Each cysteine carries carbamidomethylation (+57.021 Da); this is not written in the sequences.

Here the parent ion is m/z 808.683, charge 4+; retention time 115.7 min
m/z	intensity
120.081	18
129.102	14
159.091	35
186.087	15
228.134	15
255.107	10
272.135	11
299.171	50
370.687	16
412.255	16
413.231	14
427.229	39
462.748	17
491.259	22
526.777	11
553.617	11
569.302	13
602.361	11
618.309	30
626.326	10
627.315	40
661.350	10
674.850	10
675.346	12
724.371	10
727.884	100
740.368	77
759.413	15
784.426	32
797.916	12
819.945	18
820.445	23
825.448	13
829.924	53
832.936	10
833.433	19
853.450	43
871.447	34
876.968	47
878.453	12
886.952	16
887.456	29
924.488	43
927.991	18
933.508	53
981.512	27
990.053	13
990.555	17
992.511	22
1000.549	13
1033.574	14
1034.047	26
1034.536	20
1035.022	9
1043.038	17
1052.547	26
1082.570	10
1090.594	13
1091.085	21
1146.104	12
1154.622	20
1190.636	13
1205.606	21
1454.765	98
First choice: DRPSIGNLAGANSLLNALPEEVIQHTFNLK (very high, 99%)
Modified residues: none; Formula: C142H231N41O45; Theoretical neutral mass: 3230.7048 Da; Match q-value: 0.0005; Precursor neutral mass: 3230.703 Da; Specificity: one end was not made by the enzyme
Ion assignments:
y12^2+: 727.88
y12: 1454.77
b7: 740.37
y16^2+: 933.51
internal-NLA: 299.17
y15^2+: 876.97
b8: 853.45
b9: 924.49
b13^2+: 627.32
b8^2+: 427.23
y13^2+: 784.43
b13-18^2+: 618.31
b10: 981.51
b11: 1052.55
y14^2+ iso1: 820.45
b10^2+: 491.26
y21^2+: 1154.62
b11-18: 1034.54
b17^2+ iso1: 833.43
y14^2+: 819.95
imm. F: 120.08
y17^2+ iso1: 990.56
b9^2+: 462.75
b7^2+: 370.69
internal-LLNA: 412.26
y6: 759.41
internal-AN: 186.09
internal-NL: 228.13
y18^2+: 1033.57
y1-18: 129.10
b5: 569.30
y8: 1000.55
y19^2+: 1090.59
y17^2+: 990.05
y21-17^2+: 1146.10
b14-17^2+: 675.35
b2: 272.14
b11^2+: 526.78
b17^2+: 832.94
b6: 626.33
b2-17: 255.11
b14-18^2+: 674.85

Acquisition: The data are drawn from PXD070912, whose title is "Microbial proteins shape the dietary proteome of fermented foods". Sample details: material: tempeh; extract: SDS lysate, S-Trap tryptic peptides. The digesting enzyme was trypsin. Measured on Orbitrap Exploris 480 (HCD).